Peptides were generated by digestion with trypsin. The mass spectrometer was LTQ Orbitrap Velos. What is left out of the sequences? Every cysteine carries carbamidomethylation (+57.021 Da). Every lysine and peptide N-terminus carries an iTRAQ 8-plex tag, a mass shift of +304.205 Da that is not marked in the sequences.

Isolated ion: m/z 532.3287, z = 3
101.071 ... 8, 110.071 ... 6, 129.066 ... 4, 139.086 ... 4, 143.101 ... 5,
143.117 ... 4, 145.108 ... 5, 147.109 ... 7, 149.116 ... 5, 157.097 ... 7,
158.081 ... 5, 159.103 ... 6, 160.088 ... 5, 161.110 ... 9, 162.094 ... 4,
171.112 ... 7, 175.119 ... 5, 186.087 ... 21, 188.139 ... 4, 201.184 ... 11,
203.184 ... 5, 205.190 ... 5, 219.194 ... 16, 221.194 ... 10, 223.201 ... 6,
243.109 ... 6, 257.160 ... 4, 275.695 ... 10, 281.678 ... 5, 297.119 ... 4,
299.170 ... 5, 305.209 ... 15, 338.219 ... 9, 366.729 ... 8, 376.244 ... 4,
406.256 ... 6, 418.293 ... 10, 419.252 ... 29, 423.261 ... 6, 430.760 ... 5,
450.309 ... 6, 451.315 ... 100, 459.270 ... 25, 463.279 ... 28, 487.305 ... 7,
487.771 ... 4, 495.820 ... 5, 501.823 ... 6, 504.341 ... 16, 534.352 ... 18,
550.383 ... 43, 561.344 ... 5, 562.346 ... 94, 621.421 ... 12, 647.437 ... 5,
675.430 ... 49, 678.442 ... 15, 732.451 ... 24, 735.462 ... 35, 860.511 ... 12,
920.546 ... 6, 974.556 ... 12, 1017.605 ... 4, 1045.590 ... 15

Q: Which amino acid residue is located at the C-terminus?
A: Lysine, symbol K.

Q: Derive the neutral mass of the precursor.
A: 1593.964 Da, which is the difference m/z − 1.00728 multiplied by 3.

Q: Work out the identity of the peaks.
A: 451.315 = y1+ | 550.383 = y2+ | 275.695 = y2++ | 621.421 = y3+ | 678.442 = y4+ | 735.462 = y5+ | 920.546 = y7+ | 406.256 = b1+ | 463.279 = b2+ | 562.346 = b3+ | 675.430 = b4+ | 732.451 = b5+ | 860.511 = b6+ | 974.556 = b8+ | 1045.590 = b9+ | 534.352 = a3+ | 647.437 = a4+ | 129.066 = int. GA | 143.117 = int. LG-CO | 157.097 = int. GV | 171.112 = int. LG | 186.087 = int. GQ | 243.109 = int. GQG | 299.170 = int. LGQ | 101.071 = Imm-Q | 305.209 = whole tag

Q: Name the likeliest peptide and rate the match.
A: TGVLGQGGAVK
How sure: confident

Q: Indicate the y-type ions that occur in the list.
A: y1, y2, y3, y4, y5 and y7.

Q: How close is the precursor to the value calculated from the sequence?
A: The mass error is -1.3 ppm, as the calculated m/z is 532.3294.

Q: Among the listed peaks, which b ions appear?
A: b1, b2, b3, b4, b5, b6, b8 and b9.